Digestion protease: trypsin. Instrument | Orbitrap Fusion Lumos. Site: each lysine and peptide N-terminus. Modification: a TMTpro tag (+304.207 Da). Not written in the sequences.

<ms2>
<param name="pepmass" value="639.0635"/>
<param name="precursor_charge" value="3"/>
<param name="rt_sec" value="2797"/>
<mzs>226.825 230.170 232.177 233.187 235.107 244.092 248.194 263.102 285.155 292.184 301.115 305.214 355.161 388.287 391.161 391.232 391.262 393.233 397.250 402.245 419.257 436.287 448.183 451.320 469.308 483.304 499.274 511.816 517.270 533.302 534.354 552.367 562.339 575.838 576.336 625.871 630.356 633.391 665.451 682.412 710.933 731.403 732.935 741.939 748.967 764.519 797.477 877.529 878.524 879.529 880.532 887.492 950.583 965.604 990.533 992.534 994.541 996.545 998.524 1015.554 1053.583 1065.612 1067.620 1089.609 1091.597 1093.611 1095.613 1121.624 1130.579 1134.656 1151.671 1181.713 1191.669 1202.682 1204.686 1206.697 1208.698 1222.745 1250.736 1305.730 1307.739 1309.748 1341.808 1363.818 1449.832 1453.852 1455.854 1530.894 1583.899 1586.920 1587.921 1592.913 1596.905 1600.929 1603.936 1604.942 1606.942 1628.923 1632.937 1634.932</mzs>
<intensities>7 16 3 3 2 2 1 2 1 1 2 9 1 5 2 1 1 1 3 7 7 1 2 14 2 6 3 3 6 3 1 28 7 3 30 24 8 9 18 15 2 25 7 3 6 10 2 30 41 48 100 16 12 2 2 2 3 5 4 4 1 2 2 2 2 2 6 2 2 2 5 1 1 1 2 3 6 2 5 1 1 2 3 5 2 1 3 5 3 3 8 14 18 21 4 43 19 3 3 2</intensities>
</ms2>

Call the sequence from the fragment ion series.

The precursor is at m/z 639.0635, its charge is 3+, and its neutral mass is 1914.169 Da.

y fragments, read from the C-terminus, starting with one water and one proton (19.018):
y1 451.320: +432.302 = K(+304.21)
y2 552.367: +101.047 = T
y3 665.451: +113.084 = L/I
y4 764.519: +99.068 = V
y(n) 950.583: +186.064 = maybe W, or A + D, or E + G; order not shown
The last y ion falls 964.59 short of MH+, which corresponds to a gap that this step does not resolve

The b ladder begins at 1.007 (a proton) and is read from the N-terminus:
b1 419.257: +418.250 = N with the terminal +304.21
b2 533.302: +114.045 = N
b3 965.604: +432.302 = K(+304.21)
b(n) 1151.671: +186.067 = maybe W, or A + D, or E + G; order not shown
b(n) 1250.736: +99.065 = V
b(n) 1363.818: +113.082 = L/I
Last b ion to whole peptide (MH+, less water): 533.35 = maybe K(+304.21) + T; order not shown

These singly charged ions give only part of the sequence: NNK[186.067 Da]VLTK. L = Leu or Ile.

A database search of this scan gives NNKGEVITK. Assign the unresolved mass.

GE accounts for the 186.067 gap (calc. 186.064).
Its calculated mass is 1914.172 Da, and the precursor gives 1914.169.

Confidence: 0.99
Explained peaks:
y1+	451.320
y2+	552.367
y3+	665.451
y4+	764.519
y6+	950.583
y8++	748.967
b1+	419.257
b2+	533.302
b3+	965.604
b3++	483.304
b4++	511.816
b5+	1151.671
b5++	576.336
b6+	1250.736
b6++	625.871
b7+	1363.818
b7++	682.412
b8++	732.935
y2-H2O+	534.354
a1+	391.262
a6+	1222.745
precursor-NH3+++	633.391
tag ion	305.214